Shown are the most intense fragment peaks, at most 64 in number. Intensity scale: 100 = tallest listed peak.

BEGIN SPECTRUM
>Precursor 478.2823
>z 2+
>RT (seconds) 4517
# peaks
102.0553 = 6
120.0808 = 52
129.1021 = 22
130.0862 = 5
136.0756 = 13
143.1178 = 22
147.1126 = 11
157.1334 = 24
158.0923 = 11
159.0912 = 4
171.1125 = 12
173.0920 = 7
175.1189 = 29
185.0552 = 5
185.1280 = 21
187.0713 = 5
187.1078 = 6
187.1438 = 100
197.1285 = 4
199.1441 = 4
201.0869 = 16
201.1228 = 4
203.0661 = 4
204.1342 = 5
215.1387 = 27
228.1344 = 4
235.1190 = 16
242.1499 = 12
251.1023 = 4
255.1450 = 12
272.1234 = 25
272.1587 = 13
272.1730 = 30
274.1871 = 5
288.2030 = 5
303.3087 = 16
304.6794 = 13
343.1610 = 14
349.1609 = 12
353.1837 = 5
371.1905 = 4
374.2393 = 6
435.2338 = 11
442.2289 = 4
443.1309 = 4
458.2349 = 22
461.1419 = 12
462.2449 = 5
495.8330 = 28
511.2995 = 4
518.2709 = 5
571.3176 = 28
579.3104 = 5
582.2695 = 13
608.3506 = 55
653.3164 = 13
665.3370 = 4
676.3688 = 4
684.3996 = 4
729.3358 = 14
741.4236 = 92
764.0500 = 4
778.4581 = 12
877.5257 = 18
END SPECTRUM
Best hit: TLGLLGEPR
ID confidence: near certain
Molecular formula: C42H74N12O13; Calculated monoisotopic mass: 954.5498 Da; Precursor error: +0.2 ppm; Matched intensity: 39%; Bonds covered: 6 of 8; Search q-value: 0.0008; Measured neutral mass: 954.550 Da; Order taken from the database: T1-L2, G6-E7
Fragment ions: E immonium 102.0553, y1-NH3 158.0923, y1 175.1189, a2 187.1438, b2-H2O 197.1285, b2 215.1387, y2-NH3 255.1450, b3 272.1587, y2 272.1730, y4 458.2349, y5 571.3176, b7 684.3996, y7 741.4236

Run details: Cleavage enzyme: trypsin. Acquisition was done on Q Exactive HF.